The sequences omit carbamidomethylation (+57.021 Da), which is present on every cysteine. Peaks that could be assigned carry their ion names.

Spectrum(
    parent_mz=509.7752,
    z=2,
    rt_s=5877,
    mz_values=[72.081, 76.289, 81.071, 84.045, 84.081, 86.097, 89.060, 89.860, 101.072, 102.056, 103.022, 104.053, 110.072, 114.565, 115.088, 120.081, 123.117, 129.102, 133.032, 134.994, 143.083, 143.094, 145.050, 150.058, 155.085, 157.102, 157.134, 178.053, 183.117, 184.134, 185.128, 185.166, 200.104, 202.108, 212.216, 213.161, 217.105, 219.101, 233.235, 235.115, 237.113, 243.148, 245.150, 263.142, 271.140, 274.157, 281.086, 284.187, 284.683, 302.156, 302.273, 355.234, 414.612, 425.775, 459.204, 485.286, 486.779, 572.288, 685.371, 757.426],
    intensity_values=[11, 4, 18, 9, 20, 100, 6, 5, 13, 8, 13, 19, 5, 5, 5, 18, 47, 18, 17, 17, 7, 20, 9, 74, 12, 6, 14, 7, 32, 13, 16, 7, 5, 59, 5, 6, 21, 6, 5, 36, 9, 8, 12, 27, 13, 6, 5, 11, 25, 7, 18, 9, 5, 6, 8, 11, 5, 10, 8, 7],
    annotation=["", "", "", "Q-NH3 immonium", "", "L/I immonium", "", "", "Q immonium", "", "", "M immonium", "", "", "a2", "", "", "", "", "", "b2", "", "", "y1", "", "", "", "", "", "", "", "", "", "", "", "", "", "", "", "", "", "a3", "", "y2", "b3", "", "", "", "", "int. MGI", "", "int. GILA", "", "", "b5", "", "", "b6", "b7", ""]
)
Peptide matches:
1. AAQMGILALM	confident
Error: +0.7 ppm | Matched intensity: 34% | Bond coverage: 7 of 9 | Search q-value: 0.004 | Observed mass: 1017.536 Da | Cleavage: one end was not made by the enzyme | Stretches of unproven order: M4-G5

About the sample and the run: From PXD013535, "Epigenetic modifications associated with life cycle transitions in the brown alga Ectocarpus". The sample under study is from Ectocarpus siliculosus. The sample: strain: Ec32; material: histones from isolated nuclei; extract: acid-extracted histones, SDS-PAGE gel band, protease digest. The enzyme used for digestion was trypsin. Precursors were fragmented using HCD; instrument: Q Exactive HF-X.